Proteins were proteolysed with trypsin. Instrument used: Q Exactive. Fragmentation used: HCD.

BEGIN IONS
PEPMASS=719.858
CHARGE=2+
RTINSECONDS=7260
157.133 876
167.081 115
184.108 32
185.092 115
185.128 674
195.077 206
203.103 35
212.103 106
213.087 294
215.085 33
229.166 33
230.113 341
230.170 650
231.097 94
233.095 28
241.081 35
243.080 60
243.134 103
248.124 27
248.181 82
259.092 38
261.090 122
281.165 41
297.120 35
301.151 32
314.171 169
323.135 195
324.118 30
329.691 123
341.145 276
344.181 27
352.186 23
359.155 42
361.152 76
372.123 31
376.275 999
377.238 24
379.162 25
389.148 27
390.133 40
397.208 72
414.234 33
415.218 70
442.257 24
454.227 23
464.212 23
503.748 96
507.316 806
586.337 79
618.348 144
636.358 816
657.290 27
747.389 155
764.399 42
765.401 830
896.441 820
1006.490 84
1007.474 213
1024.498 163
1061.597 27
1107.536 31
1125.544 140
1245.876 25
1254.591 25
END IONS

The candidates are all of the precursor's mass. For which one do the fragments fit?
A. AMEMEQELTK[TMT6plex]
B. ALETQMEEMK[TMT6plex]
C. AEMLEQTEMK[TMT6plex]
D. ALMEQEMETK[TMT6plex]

B, namely ALETQMEEMK[TMT6plex]. Series b and y, matched ions: 1 for A, 11 for B, 3 for C and 3 for D.

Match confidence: 99%
Peak labels: a2 157.133 | b2 185.128 | int(ET-CO) 203.103 | int(TQ-H2O) 212.103 | int(ET-H2O) 213.087 | int(TQ) 230.113 | intact tag 230.170 | int(ET) 231.097 | int(ME-CO) 233.095 | int(EE-H2O) 241.081 | int(ME-H2O) 243.080 | int(LE) 243.134 | int(EE) 259.092 | int(ME) 261.090 | b3 314.171 | int(ETQ-H2O) 341.145 | int(LET) 344.181 | int(ETQ) 359.155 | int(TQM) 361.152 | int(MEE-H2O) 372.123 | y1 376.275 | int(QME) 389.148 | int(MEE) 390.133 | b4-H2O 397.208 | b4 415.218 | y6-H2O^2+ 503.748 | y2 507.316 | y3-H2O 618.348 | y3 636.358 | b6-NH3 657.290 | y4-H2O 747.389 | y4 765.401 | y5 896.441 | y6-H2O 1006.490 | y6-NH3 1007.474 | y6 1024.498 | y7-H2O 1107.536 | y7 1125.544 | y8 1254.591